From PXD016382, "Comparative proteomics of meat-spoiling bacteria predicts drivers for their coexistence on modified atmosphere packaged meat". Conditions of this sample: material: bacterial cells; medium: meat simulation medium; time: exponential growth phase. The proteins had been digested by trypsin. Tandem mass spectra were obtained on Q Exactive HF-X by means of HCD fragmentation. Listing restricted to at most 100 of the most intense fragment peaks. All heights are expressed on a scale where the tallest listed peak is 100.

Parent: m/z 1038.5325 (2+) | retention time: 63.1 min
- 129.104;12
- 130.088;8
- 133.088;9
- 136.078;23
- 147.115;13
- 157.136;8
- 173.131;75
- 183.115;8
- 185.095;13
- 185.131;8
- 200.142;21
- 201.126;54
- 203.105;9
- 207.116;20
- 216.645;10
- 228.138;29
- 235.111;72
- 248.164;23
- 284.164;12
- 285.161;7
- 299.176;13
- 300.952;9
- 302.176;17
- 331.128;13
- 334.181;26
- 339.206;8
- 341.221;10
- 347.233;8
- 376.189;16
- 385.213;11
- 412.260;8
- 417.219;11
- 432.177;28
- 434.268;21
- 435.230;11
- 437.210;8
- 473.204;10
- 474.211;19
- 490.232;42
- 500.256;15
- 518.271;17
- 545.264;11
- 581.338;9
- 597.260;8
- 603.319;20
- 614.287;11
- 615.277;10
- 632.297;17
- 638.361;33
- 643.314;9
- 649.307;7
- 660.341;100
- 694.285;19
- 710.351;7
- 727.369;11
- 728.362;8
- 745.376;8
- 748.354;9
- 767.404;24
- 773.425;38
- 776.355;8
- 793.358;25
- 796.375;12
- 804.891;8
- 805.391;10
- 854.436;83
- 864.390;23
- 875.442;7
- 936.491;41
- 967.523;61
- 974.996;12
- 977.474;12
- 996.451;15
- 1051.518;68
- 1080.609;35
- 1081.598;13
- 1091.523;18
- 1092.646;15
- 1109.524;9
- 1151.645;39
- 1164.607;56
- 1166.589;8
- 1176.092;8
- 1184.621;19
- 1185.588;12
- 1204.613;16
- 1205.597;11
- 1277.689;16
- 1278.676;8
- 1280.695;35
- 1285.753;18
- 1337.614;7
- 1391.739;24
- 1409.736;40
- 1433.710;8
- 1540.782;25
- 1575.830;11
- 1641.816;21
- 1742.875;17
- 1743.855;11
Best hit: YAVTTMEEALLSEGFSVTK
Probability correct: 0.99
Precursor error: +17.9 ppm
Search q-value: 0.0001
Observed mass: 2075.050 Da
Residues whose order the peaks leave open: Y1-A2
Fragment assignments:
129.104: y1-H2O
130.088: y1-NH3
136.078: immonium Y
147.115: y1
207.116: a2
235.111: b2
248.164: y2
284.164: VTT-H2O internal
302.176: VTT internal
334.181: b3
347.233: y3
417.219: b4-H2O
434.268: y4
435.230: b4
518.271: b5-H2O
581.338: y5
638.361: y6
649.307: b6-H2O
767.404: y7
854.436: y8
967.523: y9
996.451: b9
1080.609: y10
1091.523: b10-H2O
1109.524: b10
1151.645: y11
1204.613: b11-H2O
1280.695: y12
1409.736: y13
1540.782: y14
1641.816: y15
1742.875: y16